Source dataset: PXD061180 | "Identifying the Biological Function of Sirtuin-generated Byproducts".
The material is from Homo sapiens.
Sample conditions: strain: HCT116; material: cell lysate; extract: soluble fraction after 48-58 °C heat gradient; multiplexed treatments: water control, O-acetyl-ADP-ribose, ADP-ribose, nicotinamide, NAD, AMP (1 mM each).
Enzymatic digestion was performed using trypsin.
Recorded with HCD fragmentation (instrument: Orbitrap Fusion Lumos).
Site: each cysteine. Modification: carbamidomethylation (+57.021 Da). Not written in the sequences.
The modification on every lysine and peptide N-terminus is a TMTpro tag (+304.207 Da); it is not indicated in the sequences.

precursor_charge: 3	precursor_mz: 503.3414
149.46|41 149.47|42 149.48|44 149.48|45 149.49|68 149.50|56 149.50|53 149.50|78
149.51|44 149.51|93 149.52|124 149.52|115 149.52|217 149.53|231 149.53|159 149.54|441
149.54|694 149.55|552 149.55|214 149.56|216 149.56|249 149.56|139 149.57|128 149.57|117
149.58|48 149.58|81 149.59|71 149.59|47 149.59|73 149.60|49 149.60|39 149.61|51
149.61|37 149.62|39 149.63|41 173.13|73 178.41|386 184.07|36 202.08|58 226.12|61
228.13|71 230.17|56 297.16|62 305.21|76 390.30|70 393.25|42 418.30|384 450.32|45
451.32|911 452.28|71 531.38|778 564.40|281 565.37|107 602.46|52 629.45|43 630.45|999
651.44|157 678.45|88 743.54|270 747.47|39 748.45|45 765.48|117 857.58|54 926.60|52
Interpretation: LIVLNSLK (confidence 0.80); else LLVLNSLK (confidence 0.15)
Precursor neutral mass: 1507.002 Da
Ion assignments, taking the likeliest candidate: 451.32 -> y1 | 564.40 -> y2 | 651.44 -> y3 | 765.48 -> y4 | 418.30 -> b1 | 531.38 -> b2 | 630.45 -> b3 | 743.54 -> b4 | 857.58 -> b5 | 747.47 -> y4-H2O | 748.45 -> y4-NH3 | 926.60 -> b6-H2O | 390.30 -> a1 | 602.46 -> a3 | 184.07 -> internal NS-H2O | 202.08 -> internal NS | 228.13 -> internal LN | 305.21 -> whole tag